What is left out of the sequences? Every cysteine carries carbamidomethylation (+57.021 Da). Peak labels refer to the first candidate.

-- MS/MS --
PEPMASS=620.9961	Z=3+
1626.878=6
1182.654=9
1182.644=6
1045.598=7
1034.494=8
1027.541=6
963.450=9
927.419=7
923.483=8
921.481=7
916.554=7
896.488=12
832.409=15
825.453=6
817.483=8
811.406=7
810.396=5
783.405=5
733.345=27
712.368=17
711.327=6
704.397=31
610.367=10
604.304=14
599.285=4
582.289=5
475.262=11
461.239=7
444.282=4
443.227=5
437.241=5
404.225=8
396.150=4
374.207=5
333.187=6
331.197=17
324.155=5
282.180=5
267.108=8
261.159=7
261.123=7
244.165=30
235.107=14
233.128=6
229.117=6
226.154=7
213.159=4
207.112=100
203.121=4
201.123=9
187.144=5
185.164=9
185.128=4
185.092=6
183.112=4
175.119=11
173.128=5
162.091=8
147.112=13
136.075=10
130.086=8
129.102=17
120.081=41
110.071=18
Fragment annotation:
imm. H 110.07
imm. F 120.08
y1-H2O 129.10
y1-NH3 130.09
imm. Y 136.08
y1 147.11
int LS-CO 173.13
int LS-H2O 183.11
int SP 185.09
int VL-CO 185.16
int LS 201.12
a2 207.11
int VL 213.16
y2-H2O 226.15
int EV 229.12
int PY-CO 233.13
b2 235.11
y2 244.17
int PY 261.12
int EH 267.11
y3 331.20
int LPY 374.21
int EHE 396.15
y4 444.28
int PYLS 461.24
y6 704.40
y7 817.48
y8 916.55
b8-H2O 927.42
y9 1045.60
y10 1182.65
y14 1626.88
Putative peptide: SFTTIEHEVLPYLSPK
Confidence in the match: 0.99
PTMs: none | Theoretical neutral mass: 1859.9669 Da | Error: -0.2 ppm | Intensity explained: 63% | Backbone bonds with an ion: 10 of 15 | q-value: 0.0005 | Precursor neutral mass: 1859.966 Da | Stretches of unproven order: S1-F2, T3-E6, P11-Y12

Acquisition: Species in the dataset: Spodoptera frugiperda and Trichoplusia ni. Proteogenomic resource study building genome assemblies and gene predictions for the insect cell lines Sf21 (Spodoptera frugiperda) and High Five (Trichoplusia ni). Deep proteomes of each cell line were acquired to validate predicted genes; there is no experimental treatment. Proteins were cut into peptides with trypsin. Where isotope peaks gave a fragment's charge, it was converted to its singly charged m/z.